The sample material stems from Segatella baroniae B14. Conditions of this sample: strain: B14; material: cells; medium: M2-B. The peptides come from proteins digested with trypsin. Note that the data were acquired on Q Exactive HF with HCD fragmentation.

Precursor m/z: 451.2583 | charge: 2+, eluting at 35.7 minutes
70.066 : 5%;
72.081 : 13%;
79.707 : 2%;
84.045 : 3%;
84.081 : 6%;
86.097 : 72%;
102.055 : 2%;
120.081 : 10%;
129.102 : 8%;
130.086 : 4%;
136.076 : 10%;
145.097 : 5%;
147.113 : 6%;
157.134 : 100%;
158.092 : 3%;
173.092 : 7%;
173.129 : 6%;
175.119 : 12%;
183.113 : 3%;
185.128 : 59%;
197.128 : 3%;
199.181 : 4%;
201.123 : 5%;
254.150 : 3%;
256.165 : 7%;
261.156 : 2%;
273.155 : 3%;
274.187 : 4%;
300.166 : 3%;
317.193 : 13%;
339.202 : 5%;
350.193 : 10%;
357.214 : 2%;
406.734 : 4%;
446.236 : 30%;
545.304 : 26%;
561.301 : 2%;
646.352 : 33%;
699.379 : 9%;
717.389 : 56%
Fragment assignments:
  175.119 y1 +R
  317.193 y3 +AA
  446.236 y4 +E
  545.304 y5 +V
  273.155 y5^2+
  646.352 y6 +T
  717.389 y7 +A
  185.128 b2 +AL
  256.165 b3 +A
  357.214 b4 +T
  158.092 y1-NH3
  300.166 y3-NH3
  699.379 y7-H2O
  350.193 y7-H2O^2+
  406.734 y8-H2O^2+
  339.202 b4-H2O
  157.134 a2
  145.097 internal AT-CO
  173.092 internal AT
  173.129 internal TV-CO
  183.113 internal TV-H2O
  201.123 internal TV
  72.081 imm(V)
  84.045 imm(E-H2O)
  86.097 imm(L/I)
  102.055 imm(E)
Ranking:
  ALATVEAAR [99%]
Elemental formula: C38H68N12O13; Mass error: -0.9 ppm; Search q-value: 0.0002; Taxon: Segatella baroniae; Measured neutral mass: 900.502 Da; Order not shown by the fragments: A1-L2